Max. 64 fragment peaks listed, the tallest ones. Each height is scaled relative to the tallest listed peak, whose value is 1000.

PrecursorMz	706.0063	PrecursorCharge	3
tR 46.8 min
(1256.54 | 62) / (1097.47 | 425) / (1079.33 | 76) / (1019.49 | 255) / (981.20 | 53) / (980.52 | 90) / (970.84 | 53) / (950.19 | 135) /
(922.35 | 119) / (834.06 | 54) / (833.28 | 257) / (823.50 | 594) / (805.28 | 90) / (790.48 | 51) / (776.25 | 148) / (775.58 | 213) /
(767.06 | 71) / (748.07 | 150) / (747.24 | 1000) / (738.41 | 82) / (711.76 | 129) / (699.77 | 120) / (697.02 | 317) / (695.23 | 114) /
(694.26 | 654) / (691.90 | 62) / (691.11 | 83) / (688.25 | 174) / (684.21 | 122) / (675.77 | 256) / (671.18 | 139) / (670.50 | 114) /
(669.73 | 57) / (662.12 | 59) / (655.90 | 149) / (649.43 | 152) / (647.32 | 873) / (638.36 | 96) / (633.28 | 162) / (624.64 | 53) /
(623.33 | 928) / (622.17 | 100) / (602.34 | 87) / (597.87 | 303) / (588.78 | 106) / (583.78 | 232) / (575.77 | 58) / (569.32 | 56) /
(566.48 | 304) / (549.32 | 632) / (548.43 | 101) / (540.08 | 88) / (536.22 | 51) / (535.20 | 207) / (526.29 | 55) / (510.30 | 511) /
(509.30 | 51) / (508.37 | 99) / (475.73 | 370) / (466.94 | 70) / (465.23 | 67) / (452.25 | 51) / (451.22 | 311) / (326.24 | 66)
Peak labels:
451.22 y1 +K(+304.21)
566.48 y2 +D
623.33 y3 +G
694.26 y4 +A
823.50 y5 +E
1019.49 y7 +PV
510.30 y7++
583.78 y8++ +F
465.23 b1 +(+304.21)-C(+57.02)
950.19 b5
475.73 b5++
1097.47 b6 +F
549.32 b6++
597.87 b7++ +P
711.76 b9++ +VE
747.24 b10++ +A
776.25 b11++ +G
833.28 b12++ +D
548.43 y2-H2O
588.78 b7-H2O++
638.36 b8-H2O++
738.41 b10-H2O++
767.06 b11-H2O++
647.32 a3 or b8++
922.35 y6 or a5
452.25 y1 M+1
695.23 y4 M+1
Proposed sequence: (+304.21)-C(+57.02)H(+15.99)GC(+57.02)DFPVEAGDK(+304.21)
Posterior probability: 65%
Not ruled out: none
Neutral mass: 2114.997 Da

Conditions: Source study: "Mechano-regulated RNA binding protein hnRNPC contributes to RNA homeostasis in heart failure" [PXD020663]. Organism of origin: Homo sapiens. The proteins had been digested by trypsin. The peptide ions were fragmented by CID; the mass spectrometer was Orbitrap Fusion Lumos. Low-resolution MS/MS; allow 0.5 m/z on fragment masses.